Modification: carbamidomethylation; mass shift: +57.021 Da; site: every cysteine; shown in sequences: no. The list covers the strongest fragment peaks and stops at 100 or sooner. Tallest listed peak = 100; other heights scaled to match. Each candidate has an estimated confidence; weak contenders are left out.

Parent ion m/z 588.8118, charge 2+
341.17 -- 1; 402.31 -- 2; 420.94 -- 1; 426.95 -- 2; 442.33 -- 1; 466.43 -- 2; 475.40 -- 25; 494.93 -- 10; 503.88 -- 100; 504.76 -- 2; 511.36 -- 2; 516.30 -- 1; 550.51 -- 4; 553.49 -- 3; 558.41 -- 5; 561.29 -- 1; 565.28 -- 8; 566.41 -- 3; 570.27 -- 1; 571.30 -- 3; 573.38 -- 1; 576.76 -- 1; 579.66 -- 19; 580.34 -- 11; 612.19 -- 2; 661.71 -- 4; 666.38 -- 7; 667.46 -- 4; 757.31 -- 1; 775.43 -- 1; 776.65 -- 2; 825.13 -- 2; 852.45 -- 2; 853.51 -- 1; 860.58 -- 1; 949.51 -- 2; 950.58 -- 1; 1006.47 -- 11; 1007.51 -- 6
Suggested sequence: AVGPWTYNLR - 0.99
Modified residues: none
Calculated mass: 1175.6087 Da
Precursor error: +0.3 ppm
Order not shown by the fragments: N8-R10
Labelled peaks: y3 = 402.31; y6^2+ = 426.95; y7-18^2+ = 466.43; y7^2+ = 475.40; y8-18^2+ = 494.93; y8^2+ = 503.88; y9^2+ = 553.49; y4 = 565.28; y4 M+1 = 566.41; p-18^2+ = 579.66; y5 = 666.38; b7 = 775.43; y6 = 852.45; y6 M+1 = 853.51; y7 = 949.51; y7 M+1 = 950.58; y8 = 1006.47; y8 M+1 = 1007.51

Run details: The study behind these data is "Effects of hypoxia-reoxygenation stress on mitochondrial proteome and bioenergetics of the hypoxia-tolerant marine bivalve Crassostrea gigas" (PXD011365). Material from Magallana gigas was analysed. The sample: material: gill mitochondria; extract: phosphoprotein-enriched mitochondrial proteins. The digestion used trypsin. Fragments were measured at unit resolution, so match them within 0.5 m/z.